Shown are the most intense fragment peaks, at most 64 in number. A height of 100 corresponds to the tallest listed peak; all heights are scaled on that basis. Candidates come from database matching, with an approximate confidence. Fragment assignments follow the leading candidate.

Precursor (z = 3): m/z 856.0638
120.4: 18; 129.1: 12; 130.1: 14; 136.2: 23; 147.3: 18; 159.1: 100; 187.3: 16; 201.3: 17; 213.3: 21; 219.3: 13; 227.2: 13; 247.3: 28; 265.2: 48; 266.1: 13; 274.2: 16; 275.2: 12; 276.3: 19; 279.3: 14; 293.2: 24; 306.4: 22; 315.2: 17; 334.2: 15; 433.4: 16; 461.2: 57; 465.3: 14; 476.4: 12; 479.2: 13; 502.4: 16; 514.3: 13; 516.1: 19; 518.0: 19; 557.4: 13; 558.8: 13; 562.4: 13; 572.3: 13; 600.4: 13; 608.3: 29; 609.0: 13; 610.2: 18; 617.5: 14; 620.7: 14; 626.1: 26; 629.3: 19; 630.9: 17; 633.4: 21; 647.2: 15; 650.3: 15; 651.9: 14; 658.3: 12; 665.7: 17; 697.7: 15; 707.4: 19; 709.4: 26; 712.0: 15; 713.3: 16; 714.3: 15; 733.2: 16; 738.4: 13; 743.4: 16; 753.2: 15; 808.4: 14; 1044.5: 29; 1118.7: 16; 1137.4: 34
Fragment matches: 136.2: Imm-Y; 147.3: y_1; 159.1: Imm-W; 265.2: a_2; 276.3: y_2; 293.2: b_2; 461.2: b_3-H2O; 479.2: b_3; 502.4: y_4-H2O; 600.4: y_9++; 608.3: b_4-H2O; 707.4: b_5-H2O; 1044.5: y_17++; 1137.4: y_18++ or b_18-H2O++
Proposed peptide: EYWFVLTAEN[+0.9840]LSWYKDDEEK, possible; alternatively EYWFVLTAENLSWYKDDEEK isolated at M+1, unlikely
Deamidation and a 13C precursor both add about 1 Da.

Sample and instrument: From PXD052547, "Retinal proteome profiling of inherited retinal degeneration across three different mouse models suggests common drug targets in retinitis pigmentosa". This one is from Mus musculus. Conditions of this sample: material: retina; genotype: RhoP23H/WT heterozygous; health: retinitis pigmentosa model (autosomal dominant). The protease here was trypsin. The measurements used Orbitrap Fusion Lumos as the mass spectrometer and HCD for fragmentation. Fragment m/z values are accurate only to about 0.5.